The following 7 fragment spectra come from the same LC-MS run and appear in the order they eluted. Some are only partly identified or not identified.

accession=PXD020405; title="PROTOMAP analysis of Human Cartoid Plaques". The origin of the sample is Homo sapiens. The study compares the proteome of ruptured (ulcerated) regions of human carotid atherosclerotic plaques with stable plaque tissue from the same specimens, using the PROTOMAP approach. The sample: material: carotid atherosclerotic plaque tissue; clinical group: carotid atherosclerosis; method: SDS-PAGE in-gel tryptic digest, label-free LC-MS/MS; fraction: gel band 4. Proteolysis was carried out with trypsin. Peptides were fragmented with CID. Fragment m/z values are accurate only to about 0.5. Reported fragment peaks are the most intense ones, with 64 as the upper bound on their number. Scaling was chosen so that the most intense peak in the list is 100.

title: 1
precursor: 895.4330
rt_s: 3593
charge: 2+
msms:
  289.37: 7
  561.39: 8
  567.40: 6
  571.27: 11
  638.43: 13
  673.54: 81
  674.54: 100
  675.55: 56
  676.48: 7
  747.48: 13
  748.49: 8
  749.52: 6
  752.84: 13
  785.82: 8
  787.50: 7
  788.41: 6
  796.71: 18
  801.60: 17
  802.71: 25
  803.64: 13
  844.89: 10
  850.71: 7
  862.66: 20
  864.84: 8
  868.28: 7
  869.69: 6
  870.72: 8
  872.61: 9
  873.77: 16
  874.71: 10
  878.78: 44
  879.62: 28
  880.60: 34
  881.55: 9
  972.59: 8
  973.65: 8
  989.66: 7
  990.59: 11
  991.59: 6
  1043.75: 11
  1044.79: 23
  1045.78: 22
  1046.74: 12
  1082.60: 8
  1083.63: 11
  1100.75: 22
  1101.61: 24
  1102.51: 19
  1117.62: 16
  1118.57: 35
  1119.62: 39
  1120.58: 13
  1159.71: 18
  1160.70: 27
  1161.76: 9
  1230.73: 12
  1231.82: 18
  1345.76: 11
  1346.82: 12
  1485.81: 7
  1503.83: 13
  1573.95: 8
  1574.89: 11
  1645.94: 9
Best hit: LSSSADAN[Deamidated]GNAQPSSLAAK (confidence 0.70); another sequence or form (confidence 0.30)
Labelled peaks: 289.37: y3, 561.39: b6, 673.54: y7, 747.48: b8, 787.50: b9-NH3, 801.60: y8, 872.61: y9, 972.59: b11-NH3, 989.66: b11, 1043.75: y11, 1117.62: b12, 1485.81: y16-NH3

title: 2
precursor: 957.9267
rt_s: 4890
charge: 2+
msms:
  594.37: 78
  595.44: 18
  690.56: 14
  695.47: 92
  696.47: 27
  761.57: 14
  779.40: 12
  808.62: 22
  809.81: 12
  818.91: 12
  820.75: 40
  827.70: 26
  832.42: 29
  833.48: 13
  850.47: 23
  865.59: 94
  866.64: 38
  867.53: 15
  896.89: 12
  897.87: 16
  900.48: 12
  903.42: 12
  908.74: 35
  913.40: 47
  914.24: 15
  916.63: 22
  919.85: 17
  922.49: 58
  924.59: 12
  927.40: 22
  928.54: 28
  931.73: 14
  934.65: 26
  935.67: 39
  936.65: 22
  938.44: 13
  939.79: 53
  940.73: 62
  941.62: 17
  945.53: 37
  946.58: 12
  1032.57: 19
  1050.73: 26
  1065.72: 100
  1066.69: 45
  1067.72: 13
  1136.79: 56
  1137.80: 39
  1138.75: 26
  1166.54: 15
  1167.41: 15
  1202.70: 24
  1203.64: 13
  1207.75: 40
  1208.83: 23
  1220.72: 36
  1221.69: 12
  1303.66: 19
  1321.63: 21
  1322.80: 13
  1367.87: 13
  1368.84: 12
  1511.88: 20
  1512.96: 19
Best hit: TC[Carbamidomethyl]QGSC[Propionamide]AALSGLTGC[Carbamidomethyl]TTR (confidence 0.35); another sequence or form (confidence 0.65)
Labelled peaks: 594.37: y5, 595.44: y5 isotope, 695.47: y6, 696.47: y6 isotope, 779.40: b7, 808.62: y7, 809.81: y7 isotope, 827.70: y16 2+, 832.42: b8-H2O, 850.47: b8, 865.59: y8, 866.64: y8 isotope, 945.53: b9-H2O, 1032.57: b10-H2O, 1050.73: b10, 1065.72: y10, 1066.69: y10 isotope, 1136.79: y11, 1137.80: y11 isotope, 1202.70: b12-H2O, 1207.75: y12, 1208.83: y12 isotope, 1220.72: b12, 1221.69: b12 isotope, 1303.66: b13-H2O, 1321.63: b13, 1322.80: b13 isotope

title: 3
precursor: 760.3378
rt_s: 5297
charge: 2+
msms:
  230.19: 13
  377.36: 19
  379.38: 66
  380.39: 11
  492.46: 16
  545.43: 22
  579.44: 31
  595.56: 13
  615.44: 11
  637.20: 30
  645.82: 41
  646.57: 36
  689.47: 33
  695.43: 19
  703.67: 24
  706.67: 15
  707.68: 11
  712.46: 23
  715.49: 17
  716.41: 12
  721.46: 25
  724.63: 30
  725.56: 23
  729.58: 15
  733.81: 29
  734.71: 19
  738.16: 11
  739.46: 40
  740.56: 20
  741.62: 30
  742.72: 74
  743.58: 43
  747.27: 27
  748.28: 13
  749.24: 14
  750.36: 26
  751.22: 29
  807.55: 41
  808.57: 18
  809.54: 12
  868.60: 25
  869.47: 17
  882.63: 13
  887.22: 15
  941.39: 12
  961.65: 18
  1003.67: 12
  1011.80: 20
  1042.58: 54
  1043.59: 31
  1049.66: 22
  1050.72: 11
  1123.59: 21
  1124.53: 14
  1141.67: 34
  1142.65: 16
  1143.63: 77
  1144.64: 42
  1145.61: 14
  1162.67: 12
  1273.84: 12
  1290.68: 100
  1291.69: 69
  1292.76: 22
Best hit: TQFTC[Carbamidomethyl]E[Methyl]C[Carbamidomethyl]SIGFR (confidence 0.90)
Labelled peaks: 230.19: b2, 377.36: b3, 379.38: y3, 380.39: y3 isotope, 492.46: y4, 579.44: y5, 645.82: y10 2+, 721.46: y6-H2O, 739.46: y6, 740.56: y6 isotope, 882.63: y7, 941.39: b7, 1042.58: y8, 1043.59: y8 isotope, 1123.59: b9-H2O, 1141.67: b9, 1142.65: b9 isotope, 1143.63: y9, 1144.64: y9 isotope, 1290.68: y10, 1291.69: y10 isotope

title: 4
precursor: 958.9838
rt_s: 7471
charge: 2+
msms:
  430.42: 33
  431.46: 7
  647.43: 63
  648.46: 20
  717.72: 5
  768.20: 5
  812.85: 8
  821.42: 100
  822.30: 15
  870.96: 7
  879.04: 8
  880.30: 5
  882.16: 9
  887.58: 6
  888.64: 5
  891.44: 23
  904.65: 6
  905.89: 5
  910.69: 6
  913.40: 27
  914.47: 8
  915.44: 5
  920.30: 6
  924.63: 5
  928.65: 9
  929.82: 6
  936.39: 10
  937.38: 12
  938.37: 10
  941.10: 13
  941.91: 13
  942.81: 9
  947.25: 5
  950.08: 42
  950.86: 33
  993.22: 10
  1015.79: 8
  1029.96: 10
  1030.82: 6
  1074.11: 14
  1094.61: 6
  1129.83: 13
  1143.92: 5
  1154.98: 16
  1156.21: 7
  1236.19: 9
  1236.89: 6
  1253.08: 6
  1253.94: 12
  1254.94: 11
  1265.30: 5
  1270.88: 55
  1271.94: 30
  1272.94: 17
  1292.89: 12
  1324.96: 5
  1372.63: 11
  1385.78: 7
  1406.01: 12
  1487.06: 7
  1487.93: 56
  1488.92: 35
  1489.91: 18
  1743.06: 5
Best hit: C[Carbamidomethyl]DRVDQLTAQ[Deamidated]LADLAAR (confidence 0.30); C[Carbamidomethyl]DRVDQ[Deamidated]LTAQLADLAAR (confidence 0.25); another sequence or form (confidence 0.45)
The peaks do not settle the modification site.
Labelled peaks for the leading candidate: 430.42: y4, 431.46: y4 isotope, 812.85: y15-H2O 2+, 821.42: y15 2+, 887.58: b7, 950.08: parent-H2O 2+, 1143.92: y11, 1253.94: y12-H2O, 1254.94: y12-H2O isotope, 1372.63: b12, 1487.93: b13, 1488.92: b13 isotope, 1743.06: b16

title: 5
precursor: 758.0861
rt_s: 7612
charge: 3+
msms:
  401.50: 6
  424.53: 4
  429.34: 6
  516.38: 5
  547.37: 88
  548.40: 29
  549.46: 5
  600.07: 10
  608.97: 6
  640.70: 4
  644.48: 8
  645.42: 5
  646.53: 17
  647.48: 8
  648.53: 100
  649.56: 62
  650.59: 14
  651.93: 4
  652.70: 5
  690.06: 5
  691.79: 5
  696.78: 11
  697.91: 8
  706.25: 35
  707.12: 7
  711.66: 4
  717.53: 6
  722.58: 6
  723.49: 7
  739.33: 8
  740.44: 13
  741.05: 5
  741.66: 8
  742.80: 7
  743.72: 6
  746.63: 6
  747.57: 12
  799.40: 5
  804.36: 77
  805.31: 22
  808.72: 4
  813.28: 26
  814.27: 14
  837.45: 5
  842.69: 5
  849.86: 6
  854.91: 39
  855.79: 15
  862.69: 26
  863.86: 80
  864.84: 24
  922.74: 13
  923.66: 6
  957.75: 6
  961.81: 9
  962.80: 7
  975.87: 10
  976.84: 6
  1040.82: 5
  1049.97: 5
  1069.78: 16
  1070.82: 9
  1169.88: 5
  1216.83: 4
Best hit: TE[Methyl]C[Carbamidomethyl]IKPVVQEVLTITPFQR (confidence 0.65); TEC[Carbamidomethyl]IK[Methyl]PVVQEVLTITPFQR (confidence 0.20); another sequence or form (confidence 0.15)
The peaks do not settle the modification site.
Labelled peaks for the leading candidate: 547.37: y4, 548.40: y4 isotope, 600.07: b10 2+, 646.53: b5, 647.48: b5 isotope, 648.53: y5, 706.25: b12 2+, 747.57: b13-H2O 2+, 804.36: b14-H2O 2+, 813.28: b14 2+, 842.69: b7, 854.91: b15-H2O 2+, 862.69: y7, 863.86: b15 2+, 957.75: y8-H2O, 975.87: y8, 976.84: y8 isotope, 1049.97: b18 2+, 1069.78: b9, 1070.82: b9 isotope

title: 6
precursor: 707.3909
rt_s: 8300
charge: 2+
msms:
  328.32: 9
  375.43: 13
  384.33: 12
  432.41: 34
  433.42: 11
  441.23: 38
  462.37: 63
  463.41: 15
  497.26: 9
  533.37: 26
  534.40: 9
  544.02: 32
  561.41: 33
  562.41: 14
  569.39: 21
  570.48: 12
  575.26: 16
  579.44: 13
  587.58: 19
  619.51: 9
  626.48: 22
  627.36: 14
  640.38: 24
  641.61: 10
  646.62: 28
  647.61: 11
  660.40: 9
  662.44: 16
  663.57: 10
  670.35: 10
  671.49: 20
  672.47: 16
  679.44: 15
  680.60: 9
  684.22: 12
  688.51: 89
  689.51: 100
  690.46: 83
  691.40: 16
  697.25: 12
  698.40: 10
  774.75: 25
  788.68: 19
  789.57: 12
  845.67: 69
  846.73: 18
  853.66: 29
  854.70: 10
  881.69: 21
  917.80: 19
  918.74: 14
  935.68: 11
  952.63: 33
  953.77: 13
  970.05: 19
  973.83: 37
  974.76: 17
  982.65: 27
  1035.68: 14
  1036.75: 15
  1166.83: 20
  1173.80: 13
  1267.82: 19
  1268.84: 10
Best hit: C[Pyro-carbamidomethyl]LALQAQITALTK (confidence 0.70); another sequence or form (confidence 0.30)
Labelled peaks: 328.32: b3, 432.41: y4, 433.42: y4 isotope, 441.23: b4, 533.37: y5, 534.40: y5 isotope, 544.02: y10 2+, 569.39: b5, 579.44: y11 2+, 640.38: b6, 646.62: y6, 647.61: y6 isotope, 774.75: y7, 845.67: y8, 846.73: y8 isotope, 881.69: b8, 973.83: y9, 974.76: y9 isotope, 982.65: b9, 1035.68: b10-H2O, 1036.75: b10-NH3, 1166.83: b11, 1267.82: b12, 1268.84: b12 isotope

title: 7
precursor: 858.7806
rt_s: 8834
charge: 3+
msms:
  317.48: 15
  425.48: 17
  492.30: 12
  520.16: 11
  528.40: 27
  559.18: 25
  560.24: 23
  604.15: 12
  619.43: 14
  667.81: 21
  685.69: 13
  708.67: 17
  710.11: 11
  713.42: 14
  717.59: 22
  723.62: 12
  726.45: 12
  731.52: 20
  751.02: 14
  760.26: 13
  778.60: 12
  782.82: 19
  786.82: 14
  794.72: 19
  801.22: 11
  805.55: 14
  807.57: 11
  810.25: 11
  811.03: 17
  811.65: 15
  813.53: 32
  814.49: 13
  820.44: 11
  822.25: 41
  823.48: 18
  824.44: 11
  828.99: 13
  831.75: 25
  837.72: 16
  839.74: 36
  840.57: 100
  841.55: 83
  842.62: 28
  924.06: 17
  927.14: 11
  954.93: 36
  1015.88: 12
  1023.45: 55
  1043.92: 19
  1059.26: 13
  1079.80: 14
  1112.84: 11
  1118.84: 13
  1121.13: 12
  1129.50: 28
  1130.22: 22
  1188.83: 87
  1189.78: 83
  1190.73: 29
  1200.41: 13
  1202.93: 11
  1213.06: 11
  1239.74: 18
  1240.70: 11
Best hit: AVSSAIAQLLGEVAQGNEN[Deamidated]YAGIAAR (confidence 0.25); AVSSAIAQLLGEVAQGN[Deamidated]ENYAGIAAR (confidence 0.10); another sequence or form (confidence 0.65)
The peaks do not settle the modification site.
Labelled peaks for the leading candidate: 782.82: y15 2+, 805.55: b17 2+, 811.03: y16 2+, 813.53: a9, 924.06: y18 2+, 1023.45: y20 2+, 1202.93: y24 2+, 1239.74: b13, 1240.70: b13 isotope